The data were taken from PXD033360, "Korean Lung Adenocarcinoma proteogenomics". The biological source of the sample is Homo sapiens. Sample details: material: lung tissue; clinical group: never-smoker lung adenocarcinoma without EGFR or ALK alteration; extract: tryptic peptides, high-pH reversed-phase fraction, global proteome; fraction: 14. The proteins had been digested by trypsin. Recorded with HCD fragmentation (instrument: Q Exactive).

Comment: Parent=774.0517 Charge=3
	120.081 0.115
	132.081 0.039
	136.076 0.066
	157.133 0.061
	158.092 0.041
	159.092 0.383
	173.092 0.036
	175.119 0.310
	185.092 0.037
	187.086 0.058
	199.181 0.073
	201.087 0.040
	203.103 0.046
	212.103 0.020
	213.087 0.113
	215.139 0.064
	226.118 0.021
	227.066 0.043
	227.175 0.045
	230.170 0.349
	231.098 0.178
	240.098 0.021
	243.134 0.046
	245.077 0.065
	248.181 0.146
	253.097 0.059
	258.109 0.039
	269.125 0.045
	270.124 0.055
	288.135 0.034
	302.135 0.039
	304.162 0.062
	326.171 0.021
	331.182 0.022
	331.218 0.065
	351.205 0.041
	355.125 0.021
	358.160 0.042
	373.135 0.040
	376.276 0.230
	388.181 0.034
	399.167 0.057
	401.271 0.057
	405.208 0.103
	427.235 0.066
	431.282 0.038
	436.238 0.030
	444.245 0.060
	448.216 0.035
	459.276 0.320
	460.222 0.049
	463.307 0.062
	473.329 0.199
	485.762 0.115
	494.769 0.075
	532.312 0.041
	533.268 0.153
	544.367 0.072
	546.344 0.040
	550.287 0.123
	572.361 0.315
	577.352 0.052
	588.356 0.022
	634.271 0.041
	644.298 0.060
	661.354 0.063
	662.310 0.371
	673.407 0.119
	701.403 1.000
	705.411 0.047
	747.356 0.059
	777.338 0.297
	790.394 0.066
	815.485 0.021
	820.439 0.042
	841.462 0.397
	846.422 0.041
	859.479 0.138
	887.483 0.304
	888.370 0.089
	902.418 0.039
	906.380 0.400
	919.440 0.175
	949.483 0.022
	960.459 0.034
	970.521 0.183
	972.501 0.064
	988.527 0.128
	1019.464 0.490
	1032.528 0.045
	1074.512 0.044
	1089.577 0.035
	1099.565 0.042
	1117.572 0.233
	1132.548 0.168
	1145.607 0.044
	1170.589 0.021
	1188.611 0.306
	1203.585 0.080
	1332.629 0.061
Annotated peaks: y1 +R = 175.119; y2 +Q[+0.9840] = 304.162; y3 +T = 405.208; y4 +Q = 533.268; y5 +E = 662.310; y6 +D = 777.338; y7 +E = 906.380; y8 +L = 1019.464; y9 +I = 1132.548; y10 +A = 1203.585; y11 +E = 1332.629; b1 +[+229.1629]-T = 331.218; b2 +Q = 459.276; b3 +L = 572.361; b4 +E = 701.403; b5 +W = 887.483; b6 +T = 988.527; b7 +E = 1117.572; b8 +A = 1188.611; y1-17 = 158.092; y3-17 = 388.181; y5-18 = 644.298; y7-18 = 888.370; b6-18 = 970.521; b7-18 = 1099.565; b8-18 = 1170.589; a2 = 431.282; a3 = 544.367; a4 = 673.407; a7 = 1089.577; internal-EA-28 = 173.092; internal-IL-28 = 199.181; internal-EA = 201.087; internal-TE-28 = 203.103; internal-TE-18 = 213.087; internal-LE-28 = 215.139; internal-ED-18 = 227.066; internal-IL = 227.175; internal-TE = 231.098; internal-EQ-18 = 240.098; internal-LE = 243.134; internal-ED = 245.077; internal-EQ = 258.109; internal-WT-18 = 270.124; internal-WT = 288.135; internal-TEA = 302.135; internal-DEQ-18 = 355.125; internal-LED = 358.160; internal-DEQ = 373.135; immonium W = 159.092; intact tag = 230.170
ID: [+229.1629]-TQLEWTEAILEDEQTQ[+0.9840]R [high, 99%]
Formula: C97[13C]4H159N24[15N]O37
Intensity explained: 69%
Cleavages seen: 16 of 16
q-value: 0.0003
Source protein: Ribosome-binding protein 1 (RRBP1, Q9P2E9)
Location: 1292-1308
Order not fixed by the main ion series: none